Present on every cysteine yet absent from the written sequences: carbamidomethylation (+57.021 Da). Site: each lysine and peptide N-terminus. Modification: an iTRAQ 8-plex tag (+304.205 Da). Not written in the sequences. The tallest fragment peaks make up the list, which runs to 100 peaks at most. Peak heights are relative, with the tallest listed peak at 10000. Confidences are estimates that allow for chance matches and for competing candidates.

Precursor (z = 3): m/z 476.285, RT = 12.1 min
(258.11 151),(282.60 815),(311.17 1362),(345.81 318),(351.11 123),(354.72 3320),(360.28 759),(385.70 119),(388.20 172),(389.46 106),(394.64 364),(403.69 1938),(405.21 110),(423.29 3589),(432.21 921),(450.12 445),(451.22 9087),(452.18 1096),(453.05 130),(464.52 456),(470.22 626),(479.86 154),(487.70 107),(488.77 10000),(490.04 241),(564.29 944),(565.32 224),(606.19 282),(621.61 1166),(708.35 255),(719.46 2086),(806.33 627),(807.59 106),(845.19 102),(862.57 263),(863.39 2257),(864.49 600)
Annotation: 451.22: y1 +K; 564.29: y2 +L; 282.60: y2(2+); 311.17: y3(2+) +G; 708.35: y4 +S; 354.72: y4(2+); 606.19: b3 +EDG; 719.46: b4 +I; 360.28: b4(2+); 806.33: b5 +S; 403.69: b5(2+); 863.39: b6 +G; 432.21: b6(2+); 488.77: b7(2+) +L; 345.81: y4-18(2+); 394.64: b5-18(2+); 423.29: b6-18(2+); 470.22: prec-18(3+); 452.18: y1 13C; 565.32: y2 13C; 864.49: b6 13C
Candidate: EDGISGLK - 99%
Share of listed intensity explained: 91%
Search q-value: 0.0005
Source protein: Zinc finger protein GIS2 (GIS2, P53849)
Taxon: Saccharomyces cerevisiae
Precursor neutral mass: 1425.833 Da

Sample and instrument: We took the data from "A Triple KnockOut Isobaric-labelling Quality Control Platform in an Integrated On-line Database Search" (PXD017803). Sample origin: Saccharomyces cerevisiae. Proteolytic enzyme: trypsin. Tandem mass spectra were obtained by CID. Low-resolution MS/MS; allow 0.5 m/z on fragment masses.